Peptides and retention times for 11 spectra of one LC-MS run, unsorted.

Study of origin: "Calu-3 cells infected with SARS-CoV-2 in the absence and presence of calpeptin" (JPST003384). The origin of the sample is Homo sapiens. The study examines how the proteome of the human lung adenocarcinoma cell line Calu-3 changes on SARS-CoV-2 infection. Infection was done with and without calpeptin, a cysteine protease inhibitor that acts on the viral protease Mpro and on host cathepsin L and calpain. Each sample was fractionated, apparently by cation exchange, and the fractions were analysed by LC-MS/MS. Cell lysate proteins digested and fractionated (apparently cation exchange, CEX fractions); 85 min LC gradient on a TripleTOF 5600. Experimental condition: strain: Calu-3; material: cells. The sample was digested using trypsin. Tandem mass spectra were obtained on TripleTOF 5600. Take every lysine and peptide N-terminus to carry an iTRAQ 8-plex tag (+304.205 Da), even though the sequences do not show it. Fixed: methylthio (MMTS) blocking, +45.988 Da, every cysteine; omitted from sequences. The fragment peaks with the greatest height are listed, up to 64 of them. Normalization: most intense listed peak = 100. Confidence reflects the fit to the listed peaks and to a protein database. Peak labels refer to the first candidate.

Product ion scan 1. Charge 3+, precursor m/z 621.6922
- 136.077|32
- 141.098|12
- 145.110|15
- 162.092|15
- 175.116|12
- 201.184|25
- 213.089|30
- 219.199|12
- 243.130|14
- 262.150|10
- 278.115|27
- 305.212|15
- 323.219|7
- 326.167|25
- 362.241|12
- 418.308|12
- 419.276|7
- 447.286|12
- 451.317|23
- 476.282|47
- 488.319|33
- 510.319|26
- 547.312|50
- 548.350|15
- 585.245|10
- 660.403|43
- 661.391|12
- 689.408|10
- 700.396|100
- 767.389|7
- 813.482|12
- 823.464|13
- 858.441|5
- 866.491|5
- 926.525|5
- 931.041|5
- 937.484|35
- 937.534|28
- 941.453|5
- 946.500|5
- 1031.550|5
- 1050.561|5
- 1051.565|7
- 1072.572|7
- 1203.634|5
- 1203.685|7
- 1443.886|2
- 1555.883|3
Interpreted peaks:
* 175.116 = y(1) +R
* 262.150 = y(2) +S
* 488.319 = y(4) +II
* 700.396 = y(6) +PD
* 813.482 = y(7) +L
* 1203.685 = y(10) +YNL
* 362.241 = b(1) +G
* 476.282 = b(2) +N
* 547.312 = b(3) +A
* 660.403 = b(4) +I
* 823.464 = b(5) +Y
* 213.089 = int. PD
* 278.115 = int. YN
* 136.077 = Y immonium
* 305.212 = cleaved tag
Hits:
- GNAIYNLLPDIISR [0.99]
RT (min): 61.1

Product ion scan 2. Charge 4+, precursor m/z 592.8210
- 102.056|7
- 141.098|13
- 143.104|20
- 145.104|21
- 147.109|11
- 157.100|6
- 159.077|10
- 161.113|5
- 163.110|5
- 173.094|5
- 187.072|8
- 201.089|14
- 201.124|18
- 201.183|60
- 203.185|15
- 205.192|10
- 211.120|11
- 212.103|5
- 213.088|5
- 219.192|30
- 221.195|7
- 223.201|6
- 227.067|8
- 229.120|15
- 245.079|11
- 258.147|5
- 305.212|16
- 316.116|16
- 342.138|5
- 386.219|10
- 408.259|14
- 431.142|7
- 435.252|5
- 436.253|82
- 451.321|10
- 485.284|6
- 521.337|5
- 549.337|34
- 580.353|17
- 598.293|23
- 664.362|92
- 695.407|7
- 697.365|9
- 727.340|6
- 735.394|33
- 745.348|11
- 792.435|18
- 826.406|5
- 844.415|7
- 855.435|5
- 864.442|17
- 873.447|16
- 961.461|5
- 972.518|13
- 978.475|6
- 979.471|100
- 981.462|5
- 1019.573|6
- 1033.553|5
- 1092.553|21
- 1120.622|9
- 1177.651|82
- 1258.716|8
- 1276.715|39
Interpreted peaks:
* 451.321 = y(1) +K
* 580.353 = y(2) +E
* 792.435 = y(4) +PD
* 1019.573 = y(6) +AR
* 1120.622 = y(7) +T
* 1177.651 = y(8) +G
* 1276.715 = y(9) +V
* 695.407 = y(10)^2+ +I
* 436.253 = b(1) +M
* 549.337 = b(2) +L
* 664.362 = b(3) +D
* 735.394 = b(4) +A
* 864.442 = b(5) +E
* 979.471 = b(6) +D
* 1092.553 = b(7) +I
* 1258.716 = y(9)-H2O
* 961.461 = b(6)-H2O
* 408.259 = a(1)
* 521.337 = a(2)
* 159.077 = int. GT
* 187.072 = int. DA
* 201.089 = int. AE
* 213.088 = int. PD
* 431.142 = int. DAED
* 102.056 = E immonium
* 305.212 = cleaved tag
Hits:
- MLDAEDIVGTARPDEK [0.99]
RT (min): 45.2

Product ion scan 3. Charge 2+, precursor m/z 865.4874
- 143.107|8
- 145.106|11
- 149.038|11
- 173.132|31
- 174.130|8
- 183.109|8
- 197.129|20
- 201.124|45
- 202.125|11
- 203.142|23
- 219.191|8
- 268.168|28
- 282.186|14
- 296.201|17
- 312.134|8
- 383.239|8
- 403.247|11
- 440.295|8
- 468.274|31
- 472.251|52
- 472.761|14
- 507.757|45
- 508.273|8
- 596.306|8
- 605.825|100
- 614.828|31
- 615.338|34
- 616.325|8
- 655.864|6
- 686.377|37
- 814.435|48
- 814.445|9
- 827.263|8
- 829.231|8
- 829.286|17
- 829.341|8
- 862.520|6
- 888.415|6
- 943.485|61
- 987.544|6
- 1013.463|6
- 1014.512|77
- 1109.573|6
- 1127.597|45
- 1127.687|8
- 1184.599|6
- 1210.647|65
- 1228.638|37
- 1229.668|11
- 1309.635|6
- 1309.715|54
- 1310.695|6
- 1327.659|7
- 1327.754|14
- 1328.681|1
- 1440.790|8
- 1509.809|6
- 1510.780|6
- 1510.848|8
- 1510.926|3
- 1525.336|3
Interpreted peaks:
* 203.142 = y(2) +LA
* 403.247 = y(4) +LS
* 468.274 = b(1) +Y
* 615.338 = b(2) +F
* 686.377 = b(3) +A
* 814.435 = b(4) +Q
* 943.485 = b(5) +E
* 1014.512 = b(6) +A
* 1127.597 = b(7) +L
* 1228.638 = b(8) +T
* 1440.790 = b(10) +VL
* 1109.573 = b(7)-H2O
* 1210.647 = b(8)-H2O
* 1309.715 = b(9)-H2O
* 1310.695 = b(9)-NH3
* 1509.809 = b(11)-H2O
* 1510.780 = b(11)-NH3
* 201.124 = int. TV
Hits:
- YFAQEALTVLSLA [0.99]
RT (min): 73.1

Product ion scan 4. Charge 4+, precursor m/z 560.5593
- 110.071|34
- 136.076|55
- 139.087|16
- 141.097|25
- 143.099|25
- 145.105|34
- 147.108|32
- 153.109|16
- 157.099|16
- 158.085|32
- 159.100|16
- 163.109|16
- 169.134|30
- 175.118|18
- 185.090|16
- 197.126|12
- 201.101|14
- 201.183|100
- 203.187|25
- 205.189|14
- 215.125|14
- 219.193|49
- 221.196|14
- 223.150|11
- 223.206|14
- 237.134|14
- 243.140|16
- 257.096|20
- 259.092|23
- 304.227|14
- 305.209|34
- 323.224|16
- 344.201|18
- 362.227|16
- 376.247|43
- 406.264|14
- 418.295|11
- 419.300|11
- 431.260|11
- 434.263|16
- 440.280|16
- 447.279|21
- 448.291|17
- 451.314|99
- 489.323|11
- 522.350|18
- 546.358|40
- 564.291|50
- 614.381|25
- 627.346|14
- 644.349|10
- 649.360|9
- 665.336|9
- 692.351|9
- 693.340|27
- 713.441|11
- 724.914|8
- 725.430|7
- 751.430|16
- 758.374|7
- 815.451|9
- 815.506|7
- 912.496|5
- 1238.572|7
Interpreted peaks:
* 451.314 = y(1) +K
* 614.381 = y(2) +Y
* 751.430 = y(3) +H
* 725.430 = y(9)^2+
* 362.227 = b(1) +G
* 564.291 = b(3) +SD
* 693.340 = b(4) +E
* 431.260 = b(2)-H2O
* 665.336 = a(4)
* 110.071 = H immonium
* 136.076 = Y immonium
* 305.209 = cleaved tag
Hits:
- GSDEPPVFLEIHYK [0.99]
RT (min): 47.6

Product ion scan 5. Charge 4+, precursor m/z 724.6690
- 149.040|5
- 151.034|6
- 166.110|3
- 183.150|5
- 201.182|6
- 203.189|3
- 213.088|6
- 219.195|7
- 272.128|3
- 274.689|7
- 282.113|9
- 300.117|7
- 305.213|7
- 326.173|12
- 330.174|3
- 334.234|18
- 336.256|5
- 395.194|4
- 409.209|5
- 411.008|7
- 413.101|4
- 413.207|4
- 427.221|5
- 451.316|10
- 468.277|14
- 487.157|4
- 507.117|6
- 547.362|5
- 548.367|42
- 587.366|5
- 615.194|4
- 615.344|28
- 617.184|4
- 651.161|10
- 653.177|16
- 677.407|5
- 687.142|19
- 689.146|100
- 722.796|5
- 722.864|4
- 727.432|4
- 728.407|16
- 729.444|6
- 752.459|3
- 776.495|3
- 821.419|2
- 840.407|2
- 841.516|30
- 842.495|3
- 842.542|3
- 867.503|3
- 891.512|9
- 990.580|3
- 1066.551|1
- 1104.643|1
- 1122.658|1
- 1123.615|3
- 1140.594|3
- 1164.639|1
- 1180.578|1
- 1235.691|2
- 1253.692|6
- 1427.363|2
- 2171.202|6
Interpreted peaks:
* 451.316 = y(1) +K
* 548.367 = y(2) +P
* 274.689 = y(2)^2+
* 677.407 = y(3) +E
* 776.495 = y(4) +V
* 891.512 = y(5) +D
* 990.580 = y(6) +V
* 468.277 = b(1) +Y
* 615.344 = b(2) +F
* 841.516 = b(4) +IL
* 1253.692 = b(8)
* 1235.691 = b(8)-H2O
* 300.117 = int. PDS
* 326.173 = int. LPD
* 427.221 = int. PLDT
* 305.213 = cleaved tag
Hits:
- YFILPDSLPLDTLLVDVEPK [0.99]
RT (min): 71.5

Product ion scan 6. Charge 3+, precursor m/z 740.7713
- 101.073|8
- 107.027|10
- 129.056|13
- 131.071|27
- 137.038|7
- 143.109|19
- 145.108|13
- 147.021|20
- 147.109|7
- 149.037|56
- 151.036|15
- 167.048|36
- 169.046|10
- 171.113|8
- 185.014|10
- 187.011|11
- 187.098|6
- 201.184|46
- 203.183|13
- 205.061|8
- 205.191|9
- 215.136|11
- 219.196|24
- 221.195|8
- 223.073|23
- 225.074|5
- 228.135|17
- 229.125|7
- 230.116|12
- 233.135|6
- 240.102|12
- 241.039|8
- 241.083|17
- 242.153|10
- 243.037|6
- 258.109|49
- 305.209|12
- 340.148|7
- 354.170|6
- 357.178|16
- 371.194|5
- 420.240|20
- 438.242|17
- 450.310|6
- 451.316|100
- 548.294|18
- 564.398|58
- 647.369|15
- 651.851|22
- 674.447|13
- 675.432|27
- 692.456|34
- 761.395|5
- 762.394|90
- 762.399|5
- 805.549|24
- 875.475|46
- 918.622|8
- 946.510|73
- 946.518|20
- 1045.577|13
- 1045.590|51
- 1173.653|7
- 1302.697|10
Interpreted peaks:
* 451.316 = y(1) +K
* 564.398 = y(2) +L
* 692.456 = y(3) +Q
* 805.549 = y(4) +L
* 918.622 = y(5) +L
* 420.240 = b(1) +D
* 548.294 = b(2) +Q
* 647.369 = b(3) +V
* 762.394 = b(4) +D
* 875.475 = b(5) +I
* 946.518 = b(6) +A
* 1045.577 = b(7) +V
* 1173.653 = b(8) +Q
* 1302.697 = b(9) +E
* 674.447 = y(3)-H2O
* 675.432 = y(3)-NH3
* 357.178 = int. VQE
* 371.194 = int. QEL
Hits:
- DQVDIAVQELLQLK [0.99]
RT (min): 63.6

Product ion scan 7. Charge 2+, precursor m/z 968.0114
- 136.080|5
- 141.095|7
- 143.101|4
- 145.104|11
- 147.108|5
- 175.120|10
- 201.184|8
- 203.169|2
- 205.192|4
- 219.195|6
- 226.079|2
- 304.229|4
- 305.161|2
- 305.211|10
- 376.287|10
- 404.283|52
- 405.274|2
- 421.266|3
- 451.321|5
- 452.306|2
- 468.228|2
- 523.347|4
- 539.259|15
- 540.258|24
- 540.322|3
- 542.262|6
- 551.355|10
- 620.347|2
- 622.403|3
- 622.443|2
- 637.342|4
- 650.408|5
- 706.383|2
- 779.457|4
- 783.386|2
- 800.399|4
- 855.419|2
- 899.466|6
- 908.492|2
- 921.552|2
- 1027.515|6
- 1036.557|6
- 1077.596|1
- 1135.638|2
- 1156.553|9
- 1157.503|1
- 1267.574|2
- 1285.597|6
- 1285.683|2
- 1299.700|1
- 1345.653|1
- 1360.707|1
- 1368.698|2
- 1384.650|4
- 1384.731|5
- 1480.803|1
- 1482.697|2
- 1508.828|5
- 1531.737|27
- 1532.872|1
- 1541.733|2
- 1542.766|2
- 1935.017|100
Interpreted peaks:
* 175.120 = y(1) +R
* 637.342 = y(5)
* 800.399 = y(6) +Y
* 899.466 = y(7) +V
* 1027.515 = y(8) +Q
* 1156.553 = y(9) +E
* 1285.597 = y(10) +E
* 1384.650 = y(11) +V
* 1531.737 = y(12) +F
* 404.283 = b(1) +V
* 551.355 = b(2) +F
* 650.408 = b(3) +V
* 779.457 = b(4) +E
* 908.492 = b(5) +E
* 1036.557 = b(6) +Q
* 1135.638 = b(7) +V
* 1267.574 = y(10)-H2O
* 1368.698 = b(9)-NH3
* 376.287 = a(1)
* 523.347 = a(2)
* 1935.017 = precursor
* 305.211 = cleaved tag
Hits:
- VFVEEQVYSEFVR [0.99]
RT (min): 58.4

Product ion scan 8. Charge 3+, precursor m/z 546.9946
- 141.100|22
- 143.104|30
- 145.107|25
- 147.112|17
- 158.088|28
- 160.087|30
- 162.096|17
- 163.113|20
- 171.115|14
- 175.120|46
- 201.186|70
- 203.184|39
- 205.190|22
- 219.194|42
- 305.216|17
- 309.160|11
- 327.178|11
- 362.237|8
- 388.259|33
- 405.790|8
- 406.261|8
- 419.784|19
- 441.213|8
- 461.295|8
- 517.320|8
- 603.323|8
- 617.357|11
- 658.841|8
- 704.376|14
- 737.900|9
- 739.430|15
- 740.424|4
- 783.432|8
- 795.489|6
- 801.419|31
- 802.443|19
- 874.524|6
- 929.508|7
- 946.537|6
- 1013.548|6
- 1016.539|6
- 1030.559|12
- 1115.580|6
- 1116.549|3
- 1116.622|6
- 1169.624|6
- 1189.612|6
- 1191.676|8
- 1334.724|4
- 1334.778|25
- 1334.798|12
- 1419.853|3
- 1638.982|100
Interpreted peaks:
* 175.120 = y(1) +R
* 603.323 = y(5)
* 704.376 = y(6) +T
* 801.419 = y(7) +P
* 617.357 = y(8)^2+ +K
* 406.261 = b(1) +T
* 419.784 = b(2)^2+ +K
* 1638.982 = precursor
* 305.216 = cleaved tag
Hits:
- TKPTQNSVR [0.99]
RT (min): 22.9

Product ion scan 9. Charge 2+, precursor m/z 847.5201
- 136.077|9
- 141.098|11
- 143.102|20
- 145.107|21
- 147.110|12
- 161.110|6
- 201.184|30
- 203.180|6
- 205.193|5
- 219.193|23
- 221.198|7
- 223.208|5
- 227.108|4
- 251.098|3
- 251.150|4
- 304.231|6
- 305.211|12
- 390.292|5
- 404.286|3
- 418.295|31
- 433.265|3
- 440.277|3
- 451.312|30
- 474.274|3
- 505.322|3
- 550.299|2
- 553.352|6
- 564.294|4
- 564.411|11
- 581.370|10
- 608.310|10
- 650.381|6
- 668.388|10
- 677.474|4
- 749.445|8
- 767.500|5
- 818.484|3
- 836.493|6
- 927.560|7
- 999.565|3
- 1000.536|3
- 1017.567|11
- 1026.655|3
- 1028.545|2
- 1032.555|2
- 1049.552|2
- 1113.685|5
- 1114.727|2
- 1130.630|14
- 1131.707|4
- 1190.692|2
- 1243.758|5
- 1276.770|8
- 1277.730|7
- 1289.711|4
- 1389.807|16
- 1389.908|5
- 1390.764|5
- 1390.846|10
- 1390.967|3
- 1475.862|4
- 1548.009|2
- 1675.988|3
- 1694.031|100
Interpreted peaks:
* 451.312 = y(1) +K
* 564.411 = y(2) +L
* 677.474 = y(3) +L
* 1026.655 = y(6) +VSY
* 1113.685 = y(7) +S
* 1276.770 = y(8) +Y
* 418.295 = b(1) +L
* 581.370 = b(2) +Y
* 668.388 = b(3) +S
* 1017.567 = b(6) +VSY
* 1130.630 = b(7) +L
* 505.322 = y(6)-NH3^2+
* 650.381 = b(3)-H2O
* 749.445 = b(4)-H2O
* 836.493 = b(5)-H2O
* 999.565 = b(6)-H2O
* 1694.031 = precursor
* 136.077 = Y immonium
* 305.211 = cleaved tag
Hits:
- LYSVSYLLK [0.99]
RT (min): 55.9

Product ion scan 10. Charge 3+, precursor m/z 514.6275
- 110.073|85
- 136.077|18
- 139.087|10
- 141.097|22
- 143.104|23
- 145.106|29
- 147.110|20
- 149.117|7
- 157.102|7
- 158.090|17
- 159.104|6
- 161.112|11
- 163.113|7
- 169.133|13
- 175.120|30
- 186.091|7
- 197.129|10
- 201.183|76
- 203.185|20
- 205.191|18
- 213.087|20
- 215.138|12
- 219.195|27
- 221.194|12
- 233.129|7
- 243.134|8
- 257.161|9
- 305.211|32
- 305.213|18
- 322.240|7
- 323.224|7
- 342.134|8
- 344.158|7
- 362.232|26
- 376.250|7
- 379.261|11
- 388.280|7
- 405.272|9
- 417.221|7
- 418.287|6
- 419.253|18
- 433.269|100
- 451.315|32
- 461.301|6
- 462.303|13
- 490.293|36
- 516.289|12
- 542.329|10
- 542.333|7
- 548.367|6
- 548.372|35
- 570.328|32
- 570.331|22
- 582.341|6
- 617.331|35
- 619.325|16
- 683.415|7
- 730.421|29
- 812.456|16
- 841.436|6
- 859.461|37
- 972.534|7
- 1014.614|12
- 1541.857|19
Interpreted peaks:
* 175.120 = y(1) +R
* 516.289 = y(5)
* 617.331 = y(6) +T
* 730.421 = y(7) +I
* 859.461 = y(8) +E
* 433.269 = b(1) +Q
* 570.331 = b(2) +H
* 683.415 = b(3) +L
* 812.456 = b(4) +E
* 158.090 = y(1)-NH3
* 257.161 = y(2)-NH3
* 405.272 = a(1)
* 542.333 = a(2)
* 344.158 = int. TGGQ
* 110.073 = H immonium
* 305.213 = cleaved tag
Hits:
- QHLEITGGQVR [0.99]
RT (min): 29.5

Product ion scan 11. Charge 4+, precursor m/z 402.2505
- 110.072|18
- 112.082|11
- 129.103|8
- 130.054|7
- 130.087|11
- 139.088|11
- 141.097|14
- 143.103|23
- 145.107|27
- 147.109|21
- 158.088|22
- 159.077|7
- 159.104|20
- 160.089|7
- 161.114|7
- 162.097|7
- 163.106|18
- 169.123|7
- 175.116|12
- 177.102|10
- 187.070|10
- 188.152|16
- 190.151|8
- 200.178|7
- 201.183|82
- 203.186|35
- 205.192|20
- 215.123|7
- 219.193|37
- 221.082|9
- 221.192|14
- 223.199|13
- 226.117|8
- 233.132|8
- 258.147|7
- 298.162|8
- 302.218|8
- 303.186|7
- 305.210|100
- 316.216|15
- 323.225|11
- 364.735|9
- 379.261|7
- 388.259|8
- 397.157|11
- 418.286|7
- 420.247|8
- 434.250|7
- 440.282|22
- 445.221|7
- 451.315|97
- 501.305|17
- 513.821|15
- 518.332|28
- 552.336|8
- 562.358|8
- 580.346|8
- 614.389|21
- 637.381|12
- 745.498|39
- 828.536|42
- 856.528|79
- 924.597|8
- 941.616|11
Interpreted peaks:
* 451.315 = y(1) +K
* 637.381 = y(3) +GE
* 518.332 = b(2) +GR
* 316.216 = b(3)^2+ +L
* 364.735 = b(4)^2+ +P
* 856.528 = b(5) +Q
* 513.821 = b(7)^2+ +LG
* 562.358 = y(2)-H2O
* 501.305 = b(2)-NH3
* 614.389 = b(3)-NH3
* 828.536 = a(5)
* 305.210 = cleaved tag
Hits:
- GRLPQLGEK [0.99]
RT (min): 33.2